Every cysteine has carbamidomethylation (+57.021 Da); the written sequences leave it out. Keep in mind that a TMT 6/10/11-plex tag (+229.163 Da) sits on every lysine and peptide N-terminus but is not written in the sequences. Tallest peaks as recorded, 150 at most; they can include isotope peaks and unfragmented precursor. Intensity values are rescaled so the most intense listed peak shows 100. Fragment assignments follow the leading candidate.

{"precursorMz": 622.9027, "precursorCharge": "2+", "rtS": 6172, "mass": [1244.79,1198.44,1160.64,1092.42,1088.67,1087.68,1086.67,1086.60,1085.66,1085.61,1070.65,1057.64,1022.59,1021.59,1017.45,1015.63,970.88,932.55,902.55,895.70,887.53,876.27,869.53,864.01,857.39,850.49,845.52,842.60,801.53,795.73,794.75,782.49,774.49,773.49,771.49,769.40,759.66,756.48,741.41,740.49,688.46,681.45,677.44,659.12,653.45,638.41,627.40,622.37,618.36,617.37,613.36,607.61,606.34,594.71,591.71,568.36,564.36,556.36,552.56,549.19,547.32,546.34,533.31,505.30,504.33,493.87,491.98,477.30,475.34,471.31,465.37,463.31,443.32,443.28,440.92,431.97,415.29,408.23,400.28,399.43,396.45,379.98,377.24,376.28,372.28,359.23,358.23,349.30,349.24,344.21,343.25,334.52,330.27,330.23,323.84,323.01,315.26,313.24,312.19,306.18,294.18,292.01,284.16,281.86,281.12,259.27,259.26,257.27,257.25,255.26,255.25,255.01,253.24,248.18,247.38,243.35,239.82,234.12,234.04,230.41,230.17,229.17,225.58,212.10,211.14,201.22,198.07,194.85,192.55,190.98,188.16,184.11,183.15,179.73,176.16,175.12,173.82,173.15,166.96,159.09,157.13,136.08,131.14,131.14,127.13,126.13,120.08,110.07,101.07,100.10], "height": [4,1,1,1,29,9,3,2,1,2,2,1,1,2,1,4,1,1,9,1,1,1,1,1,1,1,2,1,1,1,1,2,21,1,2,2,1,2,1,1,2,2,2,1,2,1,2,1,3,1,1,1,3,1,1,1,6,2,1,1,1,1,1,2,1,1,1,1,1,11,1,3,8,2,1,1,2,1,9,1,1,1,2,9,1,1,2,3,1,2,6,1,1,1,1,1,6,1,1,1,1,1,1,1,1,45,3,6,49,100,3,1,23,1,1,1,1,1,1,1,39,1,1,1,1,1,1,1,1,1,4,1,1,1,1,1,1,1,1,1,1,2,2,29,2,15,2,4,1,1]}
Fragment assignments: tag reporter 126.13 | tag reporter 127.13 | tag reporter 131.14 | tag reporter 131.14 | whole tag 230.17 | int PIT-18 294.18 | int PIT 312.19 | a1 315.26 | b1 343.25 | a2 372.28 | y1 376.28 | b2 400.28 | a3 443.32 | y2 463.31 | b3 471.31 | y3-18 546.34 | y3-17 547.32 | y3 564.36 | b4 568.36 | a5 653.45 | y4 677.44 | b5 681.45 | y5-18 756.48 | y5 774.49 | b6 782.49 | y6 845.52 | b7 869.53 | y7 902.55 | parent 1244.79
Peptide matches: {"LGAPITSK": 0.99}
Elemental formula: C51[13C]8H103N11[15N]2O15
Calculated mass: 1243.7906 Da
Neutral mass: 1243.791 Da
Order not shown by the fragments: none

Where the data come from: Sample species: Mytilus galloprovincialis. Sample details: run type: fraction series; material: gills; mixed conditions: control, solvent control (acetone) and TDCPP 10 µg/L at 7 and 28 days; extract: high pH reversed-phase peptide fraction; fraction: fraction 7. Peptides were generated by digestion with trypsin. Spectra were acquired on LTQ Orbitrap Elite.